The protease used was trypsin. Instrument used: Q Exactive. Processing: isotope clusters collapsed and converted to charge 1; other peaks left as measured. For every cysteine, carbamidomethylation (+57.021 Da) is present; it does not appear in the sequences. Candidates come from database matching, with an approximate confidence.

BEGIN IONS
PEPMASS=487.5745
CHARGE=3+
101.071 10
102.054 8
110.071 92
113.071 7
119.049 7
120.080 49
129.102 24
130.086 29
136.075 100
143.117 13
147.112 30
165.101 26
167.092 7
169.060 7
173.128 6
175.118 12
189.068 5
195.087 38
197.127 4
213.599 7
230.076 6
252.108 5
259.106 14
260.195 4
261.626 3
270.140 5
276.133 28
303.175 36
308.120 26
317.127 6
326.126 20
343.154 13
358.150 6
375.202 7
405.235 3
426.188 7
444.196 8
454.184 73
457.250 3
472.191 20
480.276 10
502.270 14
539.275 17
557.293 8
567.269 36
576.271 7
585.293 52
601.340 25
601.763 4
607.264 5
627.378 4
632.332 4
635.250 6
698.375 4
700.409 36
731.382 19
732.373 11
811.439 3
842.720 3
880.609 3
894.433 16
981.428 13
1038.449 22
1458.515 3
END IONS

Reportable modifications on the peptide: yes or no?
No reportable modification.

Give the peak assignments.
147.11 y1 +K, 260.20 y2 +I, 480.28 y4 +GY, 731.38 y7 +GGH, 894.43 y8 +Y, 195.09 b2 +HG, 326.13 b3 +M, 454.18 b4 +Q, 567.27 b5 +I, 981.43 b9, 1038.45 b10 +G, 129.10 y1-H2O, 130.09 y1-NH3, 308.12 b3-H2O, 167.09 a2, 426.19 a4, 539.28 a5, 189.07 int(GM), 252.11 int(GGH), 317.13 int(GMQ), 358.15 int(HGY), 101.07 immonium Q, 110.07 immonium H, 136.08 immonium Y

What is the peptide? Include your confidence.
HGMQIYGGHGYIK
P(correct): 0.99
Alternative assignments: n/a

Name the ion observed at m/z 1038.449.
The peak at m/z 1038.449 is the ion b10, which here means the first 10 residues (HGMQIYGGHG), charge 1+.

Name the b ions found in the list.
b2, b3, b4, b5, b9 and b10.

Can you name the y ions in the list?
y1, y2, y4, y7 and y8.